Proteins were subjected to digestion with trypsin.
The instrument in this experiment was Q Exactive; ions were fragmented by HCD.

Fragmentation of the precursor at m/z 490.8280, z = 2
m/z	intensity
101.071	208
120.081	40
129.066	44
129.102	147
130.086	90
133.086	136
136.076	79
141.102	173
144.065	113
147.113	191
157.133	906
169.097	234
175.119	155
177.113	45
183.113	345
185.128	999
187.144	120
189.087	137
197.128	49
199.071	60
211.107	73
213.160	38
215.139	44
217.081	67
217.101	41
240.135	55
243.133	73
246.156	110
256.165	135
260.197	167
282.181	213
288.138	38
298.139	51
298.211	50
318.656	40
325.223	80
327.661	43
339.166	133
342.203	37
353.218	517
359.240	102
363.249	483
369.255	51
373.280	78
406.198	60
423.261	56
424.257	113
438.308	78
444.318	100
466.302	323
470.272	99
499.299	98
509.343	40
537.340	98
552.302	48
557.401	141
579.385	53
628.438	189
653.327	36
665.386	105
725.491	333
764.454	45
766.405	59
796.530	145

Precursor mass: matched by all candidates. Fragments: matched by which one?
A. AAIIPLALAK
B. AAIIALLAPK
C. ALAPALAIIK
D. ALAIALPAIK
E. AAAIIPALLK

Candidate C. Tally of matched b and y ions: 7 for A, 5 for B, 14 for C, 8 for D and 5 for E.

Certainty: secure
Fragment matches:
m/z 129.102: y1-H2O
m/z 130.086: y1-NH3
m/z 141.102: int(AP-CO)
m/z 147.113: y1
m/z 157.133: a2
m/z 169.097: int(AP)
m/z 185.128: b2
m/z 240.135: int(APA)
m/z 256.165: b3
m/z 260.197: y2
m/z 282.181: int(LAP)
m/z 298.211: int(LAI)
m/z 325.223: a4
m/z 353.218: b4
m/z 363.249: y7++
m/z 373.280: y3
m/z 424.257: b5
m/z 444.318: y4
m/z 466.302: int(PALAI)
m/z 509.343: a6
m/z 537.340: b6
m/z 557.401: y5
m/z 579.385: int(PALAII)
m/z 628.438: y6
m/z 725.491: y7
m/z 796.530: y8